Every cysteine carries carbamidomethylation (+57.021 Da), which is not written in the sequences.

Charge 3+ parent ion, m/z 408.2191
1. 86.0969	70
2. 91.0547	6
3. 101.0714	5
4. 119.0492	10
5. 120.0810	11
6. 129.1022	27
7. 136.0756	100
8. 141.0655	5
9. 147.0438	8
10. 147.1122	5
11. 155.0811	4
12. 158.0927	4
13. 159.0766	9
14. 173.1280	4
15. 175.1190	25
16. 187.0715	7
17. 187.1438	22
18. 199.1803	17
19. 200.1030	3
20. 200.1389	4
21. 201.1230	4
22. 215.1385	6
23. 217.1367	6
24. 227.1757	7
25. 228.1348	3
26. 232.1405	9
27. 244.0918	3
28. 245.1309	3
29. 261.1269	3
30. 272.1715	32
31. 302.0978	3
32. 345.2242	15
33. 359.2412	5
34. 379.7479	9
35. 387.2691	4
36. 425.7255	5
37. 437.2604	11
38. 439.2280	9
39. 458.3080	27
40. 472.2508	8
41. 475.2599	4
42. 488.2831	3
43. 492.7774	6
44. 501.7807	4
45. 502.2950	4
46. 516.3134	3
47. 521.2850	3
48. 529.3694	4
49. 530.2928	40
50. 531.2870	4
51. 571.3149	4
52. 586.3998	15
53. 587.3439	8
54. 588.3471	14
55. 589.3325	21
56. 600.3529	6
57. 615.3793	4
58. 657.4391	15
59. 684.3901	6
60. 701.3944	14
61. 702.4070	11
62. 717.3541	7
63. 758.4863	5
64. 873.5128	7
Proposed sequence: YGEDTAKIIGR
Posterior probability: 99%
PTMs: none; Elemental formula: C53H87N15O18; Error: +0.1 ppm; Matched intensity: 57%; Backbone bonds with an ion: 10 of 10; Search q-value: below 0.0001; Measured neutral mass: 1221.635 Da; Order not fixed by the main ion series: none
Ion assignments: Imm-L/I 86.0969 | Imm-Y 136.0756 | y1-NH3 158.0927 | internal GE-CO 159.0766 | y1 175.1190 | internal GE 187.0715 | internal II-CO 199.1803 | internal AK 200.1389 | internal II 227.1757 | y2 232.1405 | internal GED 302.0978 | y3 345.2242 | y7++ 379.7479 | y8++ 437.2604 | y4 458.3080 | y9-H2O++ 492.7774 | y9++ 501.7807 | y10-H2O++ 521.2850 | y10++ 530.2928 | y5 586.3998 | y6 657.4391 | y7 758.4863 | y8 873.5128

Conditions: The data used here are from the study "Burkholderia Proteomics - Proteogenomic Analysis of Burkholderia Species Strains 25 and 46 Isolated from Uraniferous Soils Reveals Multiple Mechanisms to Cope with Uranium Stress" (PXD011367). The sample comes from Burkholderia sp. H5.7(2011). Two Burkholderia strains isolated from uranium-contaminated soil were grown in microcosms with or without uranyl nitrate to study how they cope with uranium stress. Cell proteomes from treated and untreated cultures at day 1, the time of maximum uranium depletion, were compared by label-free shotgun proteomics alongside genome sequencing. The protease here was trypsin. The data come from Q Exactive.